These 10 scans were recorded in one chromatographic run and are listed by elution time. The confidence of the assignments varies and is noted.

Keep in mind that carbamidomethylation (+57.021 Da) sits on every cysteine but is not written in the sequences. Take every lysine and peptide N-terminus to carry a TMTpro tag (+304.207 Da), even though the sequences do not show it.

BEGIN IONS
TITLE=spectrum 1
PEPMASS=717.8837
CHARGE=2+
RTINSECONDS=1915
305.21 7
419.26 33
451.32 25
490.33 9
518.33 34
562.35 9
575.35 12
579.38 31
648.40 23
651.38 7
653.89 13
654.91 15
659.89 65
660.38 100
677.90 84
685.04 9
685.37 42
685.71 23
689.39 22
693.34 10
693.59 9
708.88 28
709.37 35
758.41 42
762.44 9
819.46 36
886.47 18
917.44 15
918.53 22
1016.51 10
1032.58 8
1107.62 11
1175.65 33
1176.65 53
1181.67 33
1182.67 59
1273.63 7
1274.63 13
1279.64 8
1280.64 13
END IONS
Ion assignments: [(758.41, "b5-H3PO4"), (819.46, "y5-H3PO4"), (709.37, "precursor-NH3^2+"), (518.33, "b2"), (419.26, "b1"), (579.38, "y2"), (708.88, "precursor-H2O^2+"), (451.32, "y1"), (648.40, "y3-H3PO4"), (689.39, "b4"), (918.53, "y6-H3PO4"), (886.47, "b6-H3PO4"), (917.44, "y5"), (575.35, "b3"), (1016.51, "y6"), (562.35, "y2-NH3"), (762.44, "y4-H3PO4"), (490.33, "a2"), (305.21, "tag ion")]
ID: NVGNS[+79.9663]QK (very strong)
Modified residues: phosphorylation on S5
Mass error: +0.2 ppm
Source protein: Uncharacterized protein (PF3D7_0825000, C0H4X7)
Protein positions: 1385-1391
Observed mass: 1433.753 Da

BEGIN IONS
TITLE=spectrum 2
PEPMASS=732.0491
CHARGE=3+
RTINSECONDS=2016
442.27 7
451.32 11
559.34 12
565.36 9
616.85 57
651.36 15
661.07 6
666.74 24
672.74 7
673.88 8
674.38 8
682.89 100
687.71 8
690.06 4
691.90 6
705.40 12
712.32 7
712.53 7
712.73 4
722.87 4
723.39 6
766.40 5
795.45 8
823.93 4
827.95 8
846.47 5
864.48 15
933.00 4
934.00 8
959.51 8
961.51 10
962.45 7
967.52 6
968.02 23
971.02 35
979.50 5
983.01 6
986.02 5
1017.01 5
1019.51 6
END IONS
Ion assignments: [(616.85, "b5^2+"), (864.48, "y5-H3PO4"), (651.36, "b6-H3PO4^2+"), (559.34, "b4^2+"), (451.32, "y1"), (565.36, "y2"), (795.45, "y4"), (827.95, "y9-H3PO4^2+"), (962.45, "y5"), (442.27, "b1"), (766.40, "b8-H3PO4^2+"), (979.50, "y6-H3PO4")]
ID: HNKEDS[+79.9663]TENK (very strong)
Modified residues: phosphorylation on S6
Mass error: +0.3 ppm
Source protein: Zinc finger protein, putative (PF3D7_1009400, Q8IJV1)
Protein positions: 322-331
Observed mass: 2193.125 Da

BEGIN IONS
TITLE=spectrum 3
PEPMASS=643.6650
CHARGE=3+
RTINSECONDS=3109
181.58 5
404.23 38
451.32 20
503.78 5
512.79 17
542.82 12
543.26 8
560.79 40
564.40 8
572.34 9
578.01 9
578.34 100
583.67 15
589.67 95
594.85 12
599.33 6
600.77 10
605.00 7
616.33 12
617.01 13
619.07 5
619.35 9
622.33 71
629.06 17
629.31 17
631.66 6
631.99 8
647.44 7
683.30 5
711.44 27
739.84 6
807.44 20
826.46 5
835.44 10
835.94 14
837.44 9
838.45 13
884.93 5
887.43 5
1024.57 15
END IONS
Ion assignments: [(622.33, "precursor-CH4SO^3+"), (560.79, "b7-H3PO4^2+"), (404.23, "b4-H3PO4^2+"), (711.44, "y3"), (451.32, "y1"), (807.44, "b4-H3PO4"), (512.79, "y6^2+"), (1024.57, "y6"), (600.77, "b7-H2O^2+"), (543.26, "b6-H2O^2+"), (564.40, "y2"), (647.44, "y3-CH4SO"), (739.84, "b9^2+"), (683.30, "b8^2+"), (826.46, "y4"), (503.78, "y6-H2O^2+")]
ID: RNYS[+79.9663]PTDM[+15.9949]IK (very strong)
Modified residues: phosphorylation on S4 and oxidation on M8
Mass error: +0.4 ppm
Source protein: peptidylprolyl isomerase (PF3D7_0812500, Q8IAW1)
Protein positions: 411-420
Observed mass: 1927.973 Da

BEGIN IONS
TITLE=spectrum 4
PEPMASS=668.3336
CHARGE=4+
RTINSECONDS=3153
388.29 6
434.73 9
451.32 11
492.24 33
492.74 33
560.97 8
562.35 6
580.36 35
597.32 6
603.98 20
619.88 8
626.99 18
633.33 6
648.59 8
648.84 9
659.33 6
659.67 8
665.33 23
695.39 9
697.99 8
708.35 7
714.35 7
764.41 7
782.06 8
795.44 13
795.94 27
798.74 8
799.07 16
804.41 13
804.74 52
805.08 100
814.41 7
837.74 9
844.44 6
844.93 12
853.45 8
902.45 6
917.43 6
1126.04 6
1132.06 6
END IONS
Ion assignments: [(580.36, "y2"), (492.74, "b5^2+ M+1"), (492.24, "b5^2+"), (795.44, "y8-H3PO4^2+"), (844.93, "y8^2+ M+1"), (451.32, "y1"), (695.39, "y3"), (434.73, "b4^2+"), (764.41, "y4-H3PO4"), (597.32, "b2"), (844.44, "y8^2+"), (562.35, "y2-H2O")]
ID: YERDDTKYES[+79.9663]DEK (strong)
Modified residues: phosphorylation on S10
Mass error: +0.4 ppm
Source protein: Ubiquitin-like protein, putative (PF3D7_0922100, Q8I2T2)
Protein positions: 365-377
Observed mass: 2669.305 Da

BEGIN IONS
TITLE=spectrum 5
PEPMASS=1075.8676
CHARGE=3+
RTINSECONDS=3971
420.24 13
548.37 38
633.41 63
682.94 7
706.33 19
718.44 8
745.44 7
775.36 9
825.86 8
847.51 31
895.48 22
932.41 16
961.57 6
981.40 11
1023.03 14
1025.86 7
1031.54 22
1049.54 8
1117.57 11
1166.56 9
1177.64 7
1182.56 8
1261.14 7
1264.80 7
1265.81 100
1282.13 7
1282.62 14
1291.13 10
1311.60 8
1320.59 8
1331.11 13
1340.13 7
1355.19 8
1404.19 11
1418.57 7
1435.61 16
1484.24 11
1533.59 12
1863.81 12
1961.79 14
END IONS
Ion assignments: [(895.48, "y5"), (1182.56, "y8"), (1311.60, "y9"), (745.44, "b8-H3PO4^2+")]
ID: KNEVLNNS[+79.9663]NNVEDGDNENSK (weak)
Observed mass: 3224.581 Da

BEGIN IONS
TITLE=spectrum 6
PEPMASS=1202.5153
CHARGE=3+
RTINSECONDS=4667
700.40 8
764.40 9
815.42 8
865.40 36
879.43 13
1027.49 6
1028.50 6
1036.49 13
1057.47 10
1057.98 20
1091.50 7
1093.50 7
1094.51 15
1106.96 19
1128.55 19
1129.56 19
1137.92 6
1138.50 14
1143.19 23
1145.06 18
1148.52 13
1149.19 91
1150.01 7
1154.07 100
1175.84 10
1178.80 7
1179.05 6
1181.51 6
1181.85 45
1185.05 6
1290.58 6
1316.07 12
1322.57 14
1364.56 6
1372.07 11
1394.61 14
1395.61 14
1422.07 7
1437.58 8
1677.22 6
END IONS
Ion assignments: [(865.40, "b5"), (1057.98, "b14-H3PO4^2+ M+1"), (1129.56, "y10-CH4SO M+1"), (1128.55, "y10-CH4SO"), (1395.61, "y12 M+1"), (1394.61, "y12"), (1138.50, "b8"), (879.43, "y7"), (1057.47, "b14-H3PO4^2+"), (764.40, "y6"), (1437.58, "b11-H3PO4"), (700.40, "y6-CH4SO"), (815.42, "y7-CH4SO"), (1093.50, "y16^2+"), (1091.50, "y9")]
ID: MNEADSADS[+79.9663]DDEKDSDTPDDELM[+15.9949]ISR (strong) / MNEADS[+79.9663]ADSDDEKDSDTPDDELM[+15.9949]ISR (very weak)
Modified residues: phosphorylation on S9 and oxidation on M23
Mass error: +1.0 ppm
Source protein: Cytoadherence-linked asexual protein 3.1 (CLAG3.1, O77310)
Protein positions: 1390-1415
Observed mass: 3604.524 Da

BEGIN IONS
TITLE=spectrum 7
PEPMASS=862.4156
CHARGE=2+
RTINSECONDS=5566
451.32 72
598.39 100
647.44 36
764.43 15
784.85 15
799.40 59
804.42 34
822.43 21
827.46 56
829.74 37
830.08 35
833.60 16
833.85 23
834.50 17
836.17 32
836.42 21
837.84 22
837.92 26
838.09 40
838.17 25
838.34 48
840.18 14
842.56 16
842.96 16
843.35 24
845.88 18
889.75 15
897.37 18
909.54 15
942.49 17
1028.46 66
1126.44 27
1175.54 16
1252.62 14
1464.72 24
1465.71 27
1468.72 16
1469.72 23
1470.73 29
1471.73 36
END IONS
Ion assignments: [(598.39, "y2"), (451.32, "y1"), (1028.46, "b6-H3PO4"), (799.40, "b4-H3PO4"), (827.46, "y4"), (1126.44, "b6"), (897.37, "b4"), (942.49, "y5"), (1175.54, "b7-H3PO4"), (1252.62, "y7")]
ID: S[+79.9663]FYDNDFK (very strong)
Modified residues: phosphorylation on S1
Mass error: +0.9 ppm
Source protein: Uncharacterized protein (PF3D7_0707200, C0H4L9)
Protein positions: 1662-1669
Observed mass: 1722.817 Da

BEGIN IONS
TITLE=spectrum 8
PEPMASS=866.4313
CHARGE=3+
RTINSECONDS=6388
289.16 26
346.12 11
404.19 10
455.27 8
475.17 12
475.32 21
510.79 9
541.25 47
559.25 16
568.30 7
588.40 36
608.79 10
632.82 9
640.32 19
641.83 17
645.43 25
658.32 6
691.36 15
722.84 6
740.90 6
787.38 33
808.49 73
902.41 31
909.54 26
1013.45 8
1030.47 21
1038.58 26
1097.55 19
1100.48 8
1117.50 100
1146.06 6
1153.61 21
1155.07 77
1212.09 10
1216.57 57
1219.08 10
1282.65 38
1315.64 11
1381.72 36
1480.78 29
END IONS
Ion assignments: [(1117.50, "y9"), (1155.07, "b18^2+"), (808.49, "b5"), (1216.57, "y10"), (541.25, "y4"), (1282.65, "b9"), (588.40, "b3"), (1381.72, "b10"), (787.38, "y6"), (902.41, "y7"), (1480.78, "b11"), (1038.58, "b7"), (909.54, "b6"), (289.16, "y2"), (645.43, "b4"), (1030.47, "y8"), (475.32, "b2"), (1153.61, "b8"), (1097.55, "b17^2+"), (640.32, "y5"), (559.25, "y9^2+"), (475.17, "internal-TEDE"), (346.12, "internal-TED"), (1315.64, "y11"), (1212.09, "b19^2+"), (404.19, "y3"), (608.79, "y10^2+"), (1100.48, "y9-NH3"), (1013.45, "y8-NH3"), (658.32, "y11^2+"), (722.84, "y12^2+"), (1146.06, "b18-H2O^2+")]
ID: GILGYTEDEVVSQDFVHDNR (very strong)
Modified residues: only the fixed ones
Mass error: -0.4 ppm
Source protein: Glyceraldehyde-3-phosphate dehydrogenase (PF3D7_1462800, Q8IKK7)
Protein positions: 275-294
Observed mass: 2596.272 Da

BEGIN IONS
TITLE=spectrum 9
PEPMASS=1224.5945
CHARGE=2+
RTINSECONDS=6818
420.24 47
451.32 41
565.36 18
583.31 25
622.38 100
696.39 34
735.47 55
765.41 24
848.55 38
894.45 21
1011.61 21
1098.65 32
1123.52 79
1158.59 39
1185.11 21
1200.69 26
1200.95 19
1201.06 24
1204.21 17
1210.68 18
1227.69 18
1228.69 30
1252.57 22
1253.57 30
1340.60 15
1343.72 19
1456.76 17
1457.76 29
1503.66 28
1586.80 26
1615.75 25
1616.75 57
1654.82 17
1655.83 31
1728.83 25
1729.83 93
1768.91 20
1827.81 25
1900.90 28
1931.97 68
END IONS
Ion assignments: [(622.38, "y3"), (1123.52, "b7-H3PO4"), (735.47, "y4"), (420.24, "b1"), (451.32, "y1"), (848.55, "y5"), (696.39, "b3"), (1098.65, "y7"), (1655.83, "y12-H3PO4 M+1"), (1253.57, "b8-H3PO4 M+1"), (1457.76, "y10 M+1"), (1728.83, "b12-H3PO4"), (583.31, "b2"), (1615.75, "b11-H3PO4"), (765.41, "b4-H3PO4"), (1252.57, "b8-H3PO4"), (1011.61, "y6"), (894.45, "b5-H3PO4"), (565.36, "y2"), (1227.69, "y8"), (1456.76, "y10"), (1654.82, "y12-H3PO4")]
ID: DYLS[+79.9663]ENDESYLLGNK (very strong)
Modified residues: phosphorylation on S4
Mass error: -0.4 ppm
Source protein: Uncharacterized protein (PF3D7_1352400, A0A5K1K907)
Protein positions: 1240-1254
Observed mass: 2447.174 Da

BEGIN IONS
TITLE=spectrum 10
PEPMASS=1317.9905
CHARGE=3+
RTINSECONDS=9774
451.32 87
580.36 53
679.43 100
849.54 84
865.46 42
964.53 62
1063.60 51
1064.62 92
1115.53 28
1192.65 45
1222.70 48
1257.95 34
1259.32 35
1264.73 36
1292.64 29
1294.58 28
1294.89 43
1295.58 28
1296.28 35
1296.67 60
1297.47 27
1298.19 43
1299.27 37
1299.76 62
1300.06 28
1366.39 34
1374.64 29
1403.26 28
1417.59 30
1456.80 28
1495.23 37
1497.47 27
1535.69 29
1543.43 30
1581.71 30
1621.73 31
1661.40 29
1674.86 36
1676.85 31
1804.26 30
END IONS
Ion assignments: [(679.43, "y3"), (1064.62, "y7"), (451.32, "y1"), (849.54, "y5"), (964.53, "b7"), (580.36, "y2"), (1063.60, "b8"), (1222.70, "y9"), (1192.65, "b9"), (865.46, "b6"), (1674.86, "b14-H3PO4")]
ID: GSSTEVVVEEQGS[+79.9663]VTENLLEEESASQGIVEK (moderate) / GSSTEVVVEEQGSVT[+79.9663]ENLLEEESASQGIVEK (very weak)
Source protein: Antigen 332, DBL-like protein (PF3D7_1149000, Q8IHN4)
Protein positions: 1479-1509
Observed mass: 3950.950 Da

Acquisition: Sample organism: Plasmodium falciparum 3D7. The study examines how stimulation loop phosphorylation (T695) and cGMP binding regulate the Plasmodium falciparum cGMP-dependent protein kinase PKG during egress. Schizonts from a PKG-GFP control line and rapamycin-treated T695A and T695E mutant lines were synchronised with compound 2, released for 15 minutes, and profiled by TMTpro 18-plex phosphoproteomics. All conditions are mixed in each run. Saponin-lysed schizonts, urea extraction, LysC/trypsin digestion, TMTpro 18-plex labelling, SMOAC (TiO2 and Fe-NTA) phosphopeptide enrichment, high-pH reversed-phase fractionation; nanoLC on 50 cm EASY-Spray column, Orbitrap DDA with HCD MS2 and SPS MS3. The sample: strain: 3D7; material: schizonts; treatment: compound 2 for 2 h then washout for 15 min; extract: phosphopeptides (SMOAC TiO2 and Fe-NTA), high pH reversed-phase fraction; tmt mix: PKG-GFP control, pkg T695A and pkg T695E lines (rapamycin treated), 3 biological x 2 technical replicates; fraction: 4. Protease for the digest: trypsin. MS instrument: Orbitrap Eclipse | fragmentation: CID.